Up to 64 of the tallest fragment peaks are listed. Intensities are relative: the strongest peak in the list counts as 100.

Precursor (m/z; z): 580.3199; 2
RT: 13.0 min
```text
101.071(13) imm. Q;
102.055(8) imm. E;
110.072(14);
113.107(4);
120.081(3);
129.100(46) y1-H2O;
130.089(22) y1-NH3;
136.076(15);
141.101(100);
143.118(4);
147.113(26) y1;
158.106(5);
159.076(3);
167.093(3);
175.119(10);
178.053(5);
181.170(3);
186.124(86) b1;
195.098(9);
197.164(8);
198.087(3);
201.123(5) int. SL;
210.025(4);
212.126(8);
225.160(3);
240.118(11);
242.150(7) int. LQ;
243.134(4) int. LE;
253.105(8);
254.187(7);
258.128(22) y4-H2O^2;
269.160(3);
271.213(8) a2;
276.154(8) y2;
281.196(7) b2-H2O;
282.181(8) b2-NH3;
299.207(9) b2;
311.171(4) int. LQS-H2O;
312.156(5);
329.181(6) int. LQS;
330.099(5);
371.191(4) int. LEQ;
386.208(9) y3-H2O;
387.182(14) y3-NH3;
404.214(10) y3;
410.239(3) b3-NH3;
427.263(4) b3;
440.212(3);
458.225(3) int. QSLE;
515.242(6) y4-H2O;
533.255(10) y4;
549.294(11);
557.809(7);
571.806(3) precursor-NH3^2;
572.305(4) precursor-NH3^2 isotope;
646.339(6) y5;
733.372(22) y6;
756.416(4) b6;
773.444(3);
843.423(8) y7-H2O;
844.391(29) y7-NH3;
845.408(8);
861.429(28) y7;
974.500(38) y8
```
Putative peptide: [Carbamidomethyl]-KLQSLEQEK
Probability correct: 80%
Also possible: K[Carbamidomethyl]LQSLEQEK (prob. 5%)
Observed mass: 1158.625 Da

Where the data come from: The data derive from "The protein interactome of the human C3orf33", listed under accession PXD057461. The sample analysed here came from Homo sapiens. Sample conditions: strain: U2OS; material: cells; genotype: stable expression of 3xFlag-tagged C3orf33; treatment: anti-Flag affinity purification; medium: DMEM high glucose with 10% FBS; extract: anti-Flag bead eluate (3xFlag peptide competition). The protein sample was treated with trypsin for digestion. The experiment used Q Exactive as its mass spectrometer.